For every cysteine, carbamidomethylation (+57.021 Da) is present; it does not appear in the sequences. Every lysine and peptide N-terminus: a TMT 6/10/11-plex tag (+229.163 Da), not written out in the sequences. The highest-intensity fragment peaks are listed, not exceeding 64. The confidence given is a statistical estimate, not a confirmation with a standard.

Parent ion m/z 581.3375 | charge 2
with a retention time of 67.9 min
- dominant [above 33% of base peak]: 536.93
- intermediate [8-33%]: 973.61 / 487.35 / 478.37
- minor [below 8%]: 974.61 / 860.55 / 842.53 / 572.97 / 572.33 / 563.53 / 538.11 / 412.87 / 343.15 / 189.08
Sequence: ITGNASSIVA [0.90]
Error: +0.0 ppm | Explained intensity: 15% | Termini: one end was not made by the enzyme
Fragment ions: y2 = 189.08 | parent-H2O^2 = 572.33 | b7-H2O = 842.53 | b7 = 860.55 | b8 = 973.61 | b8+i = 974.61

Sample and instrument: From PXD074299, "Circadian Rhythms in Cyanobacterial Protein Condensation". Sample from Synechococcus elongatus PCC 7942 = FACHB-805. Conditions of this sample: strain: PCC 7942; time: dusk; extract: insoluble pellet fraction. Proteins were subjected to digestion with trypsin. The instrument was Orbitrap Fusion Lumos, and the fragmentation method was CID. Fragments were measured at unit resolution, so match them within 0.5 m/z.